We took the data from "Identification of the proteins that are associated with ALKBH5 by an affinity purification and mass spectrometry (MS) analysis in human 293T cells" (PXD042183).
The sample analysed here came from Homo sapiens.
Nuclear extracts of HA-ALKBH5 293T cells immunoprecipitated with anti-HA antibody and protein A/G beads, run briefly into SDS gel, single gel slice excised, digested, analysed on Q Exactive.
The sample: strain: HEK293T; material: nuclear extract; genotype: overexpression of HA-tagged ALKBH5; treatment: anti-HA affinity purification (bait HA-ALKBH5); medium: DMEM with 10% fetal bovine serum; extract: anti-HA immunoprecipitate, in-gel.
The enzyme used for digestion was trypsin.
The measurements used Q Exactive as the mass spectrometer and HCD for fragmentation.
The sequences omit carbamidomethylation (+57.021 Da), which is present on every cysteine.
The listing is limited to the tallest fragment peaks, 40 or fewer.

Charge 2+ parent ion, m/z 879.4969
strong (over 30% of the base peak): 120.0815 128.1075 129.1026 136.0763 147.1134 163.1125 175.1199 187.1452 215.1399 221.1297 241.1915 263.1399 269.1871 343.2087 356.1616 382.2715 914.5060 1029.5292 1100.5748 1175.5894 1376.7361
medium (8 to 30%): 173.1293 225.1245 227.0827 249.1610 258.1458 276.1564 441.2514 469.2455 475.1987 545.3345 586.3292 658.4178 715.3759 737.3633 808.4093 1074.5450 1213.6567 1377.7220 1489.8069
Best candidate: [Acetyl]-LLIYLASNLESGVPAR
Certainty: 0.85
Other candidates: -
Modifications: acetylation on the N-terminus
Chemical formula: C80H132N20O24
Calculated monoisotopic mass: 1756.9723 Da
Mass error: +3.9 ppm
Order not shown by the fragments: L1-L2, S7-L9, S11-V13, P14-A15
Labelled peaks:
128.1075,a1
136.0763,Imm-Y
175.1199,y1
241.1915,a2
269.1871,b2
343.2087,y3
382.2715,b3
545.3345,b4
586.3292,y6
658.4178,b5
715.3759,y7
1029.5292,y10
1100.5748,y11
1213.6567,y12
1489.8069,y14